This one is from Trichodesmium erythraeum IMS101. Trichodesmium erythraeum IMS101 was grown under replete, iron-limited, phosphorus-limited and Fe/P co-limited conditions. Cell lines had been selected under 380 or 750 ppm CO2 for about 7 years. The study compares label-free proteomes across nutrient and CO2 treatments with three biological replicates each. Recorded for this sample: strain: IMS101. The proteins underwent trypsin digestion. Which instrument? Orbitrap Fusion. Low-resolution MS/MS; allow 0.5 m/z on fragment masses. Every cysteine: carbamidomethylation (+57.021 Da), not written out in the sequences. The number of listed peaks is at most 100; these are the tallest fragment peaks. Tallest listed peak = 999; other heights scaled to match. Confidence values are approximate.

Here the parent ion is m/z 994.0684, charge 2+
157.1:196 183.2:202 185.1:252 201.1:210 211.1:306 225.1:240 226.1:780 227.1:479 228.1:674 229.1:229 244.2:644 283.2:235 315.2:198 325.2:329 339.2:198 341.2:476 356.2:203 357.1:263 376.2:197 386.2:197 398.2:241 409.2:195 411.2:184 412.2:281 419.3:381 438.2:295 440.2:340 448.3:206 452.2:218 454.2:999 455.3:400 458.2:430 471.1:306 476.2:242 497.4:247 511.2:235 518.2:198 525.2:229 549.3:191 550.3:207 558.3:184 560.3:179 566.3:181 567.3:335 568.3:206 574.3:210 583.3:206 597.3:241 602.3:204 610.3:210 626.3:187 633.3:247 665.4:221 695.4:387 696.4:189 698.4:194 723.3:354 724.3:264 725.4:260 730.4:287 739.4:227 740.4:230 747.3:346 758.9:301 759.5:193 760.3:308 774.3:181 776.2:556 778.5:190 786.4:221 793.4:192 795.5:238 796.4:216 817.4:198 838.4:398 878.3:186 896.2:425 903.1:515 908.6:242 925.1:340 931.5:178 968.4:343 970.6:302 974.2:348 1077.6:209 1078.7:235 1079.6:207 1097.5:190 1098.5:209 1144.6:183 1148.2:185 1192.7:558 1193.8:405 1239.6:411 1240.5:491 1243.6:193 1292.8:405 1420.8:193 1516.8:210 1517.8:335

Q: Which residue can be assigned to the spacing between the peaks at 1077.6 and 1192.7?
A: The peaks are 115.1 apart, matching aspartate (D) with residue mass 115.0.

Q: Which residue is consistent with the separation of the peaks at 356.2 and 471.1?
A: The gap amounts to 114.9; the matching residue is aspartate (D) at residue mass 115.0.

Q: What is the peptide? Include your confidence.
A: LNQDPQVDGILVQLPLPK
Estimated confidence: 99%

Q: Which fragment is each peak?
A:
- 211.1: b2-NH3
- 226.1: y2-H2O
- 228.1: b2
- 244.2: y2
- 339.2: b3-NH3 or y3-H2O
- 356.2: b3
- 357.1: y3
- 454.2: y4
- 455.3: y4 isotope
- 471.1: b4
- 549.3: y5-H2O
- 550.3: b5-H2O or y5-NH3
- 567.3: y5
- 695.4: y6
- 758.9: y14 2+
- 778.5: b7-NH3
- 795.5: b7
- 1077.6: y10
- 1192.7: y11
- 1193.8: y11 isotope
- 1292.8: b12
- 1420.8: b13
- 1516.8: y14

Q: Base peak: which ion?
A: It is y4 at m/z 454.2: the last 4 residues (PLPK), charge 1+.

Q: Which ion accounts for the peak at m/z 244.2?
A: The peak at m/z 244.2 belongs to y2, i.e. the last 2 residues (PK), charge 1+.